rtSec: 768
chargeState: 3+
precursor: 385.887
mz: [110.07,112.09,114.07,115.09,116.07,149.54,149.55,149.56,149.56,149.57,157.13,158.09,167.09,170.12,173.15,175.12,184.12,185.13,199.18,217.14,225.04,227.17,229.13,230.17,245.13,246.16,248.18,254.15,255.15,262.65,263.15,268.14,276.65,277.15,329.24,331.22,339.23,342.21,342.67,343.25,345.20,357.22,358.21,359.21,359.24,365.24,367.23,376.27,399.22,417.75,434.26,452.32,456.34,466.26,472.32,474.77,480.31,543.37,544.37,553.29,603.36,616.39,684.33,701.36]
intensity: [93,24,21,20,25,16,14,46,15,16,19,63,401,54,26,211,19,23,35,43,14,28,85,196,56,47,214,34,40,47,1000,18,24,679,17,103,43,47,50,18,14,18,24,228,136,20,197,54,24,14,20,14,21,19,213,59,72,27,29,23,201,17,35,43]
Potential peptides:
- (+229.16)-EH(+57.02)MLLAR - 90%
Modified residues: a TMT 6/10/11-plex tag on the N-terminus and carbamidomethylation on H2
Formula: C47[13C]4H87N14[15N]O13S
Calculated mass: 1154.6433 Da
Intensity explained: 49%
Bonds covered: 6 of 6
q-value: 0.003
Protein match: Elongation factor Tu (CTHT_0065730, G0SGB5)
Protein's organism: Chaetomium thermophilum
Order not shown by the fragments: none
Peak identities: 175.12 = y1 | 246.16 = y2 | 359.24 = y3 | 472.32 = y4 | 603.36 = y5 | 399.22 = y6(2+) | 359.21 = b1 | 553.29 = b2 | 277.15 = b2(2+) | 684.33 = b3 | 342.67 = b3(2+) | 158.09 = y1-NH3 | 229.13 = y2-NH3 | 342.21 = y3-NH3 | 268.14 = b2-H2O(2+) | 331.22 = a1 | 157.13 = internal LA-CO | 185.13 = internal LA | 199.18 = internal LL-CO | 217.14 = internal ML-CO | 227.17 = internal LL | 245.13 = internal ML | 110.07 = H immonium | 112.09 = R-NH3 immonium | 230.17 = tag ion

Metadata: Species sampled: Thermochaetoides thermophila. Sample details: strain: CGMCC 3.17990; material: mycelium; medium: CCM medium; time: 3 days growth; temperature: 30, 50 and 55 °C mixed in one TMT set; fraction: 7. The digesting enzyme was trypsin. Instrument used: Q Exactive Plus. Fragmentation used: HCD.